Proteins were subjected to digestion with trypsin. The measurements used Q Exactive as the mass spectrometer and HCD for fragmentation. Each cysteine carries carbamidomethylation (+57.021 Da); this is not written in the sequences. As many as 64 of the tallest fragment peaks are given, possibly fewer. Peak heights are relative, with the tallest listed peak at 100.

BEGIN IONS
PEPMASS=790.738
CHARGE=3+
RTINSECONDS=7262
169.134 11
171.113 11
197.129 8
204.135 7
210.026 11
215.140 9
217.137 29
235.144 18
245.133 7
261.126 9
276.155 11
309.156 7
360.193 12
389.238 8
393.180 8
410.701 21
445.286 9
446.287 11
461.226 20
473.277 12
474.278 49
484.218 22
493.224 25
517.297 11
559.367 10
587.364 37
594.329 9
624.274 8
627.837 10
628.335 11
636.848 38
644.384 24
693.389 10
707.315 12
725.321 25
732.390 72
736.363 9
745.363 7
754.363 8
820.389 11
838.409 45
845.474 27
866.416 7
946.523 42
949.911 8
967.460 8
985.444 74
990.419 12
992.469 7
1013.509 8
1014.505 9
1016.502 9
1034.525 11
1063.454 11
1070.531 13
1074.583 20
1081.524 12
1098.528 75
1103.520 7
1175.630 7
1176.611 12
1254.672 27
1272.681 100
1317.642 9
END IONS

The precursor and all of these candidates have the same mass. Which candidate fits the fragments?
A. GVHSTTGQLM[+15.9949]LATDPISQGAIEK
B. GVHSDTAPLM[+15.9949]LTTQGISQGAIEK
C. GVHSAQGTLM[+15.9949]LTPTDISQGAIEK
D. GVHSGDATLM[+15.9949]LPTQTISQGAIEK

Answer: D, GVHSGDATLM[+15.9949]LPTQTISQGAIEK. Matched ions (b and y): 5 for A, 5 for B, 5 for C and 17 for D.

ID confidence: confident
Fragment annotation:
  197.129 TL-H2O internal
  215.140 TL internal
  261.126 LM[+15.9949] internal
  276.155 y2
  389.238 y3
  410.701 b9-H2O^2
  484.218 b10-H2O^2
  493.224 b10^2
  517.297 y5
  624.274 b7
  627.837 y12-H2O^2
  628.335 y6-NH3
  636.848 y12^2
  693.389 y13^2
  707.315 b8-H2O
  725.321 b8
  732.390 y7
  754.363 b15-H2O^2
  820.389 b9-H2O
  838.409 b9
  845.474 y8
  946.523 y9
  985.444 b10
  1034.525 b11-CH4SO
  1070.531 a11
  1074.583 y10
  1098.528 b11
  1175.630 y11
  1254.672 y12-H2O
  1272.681 y12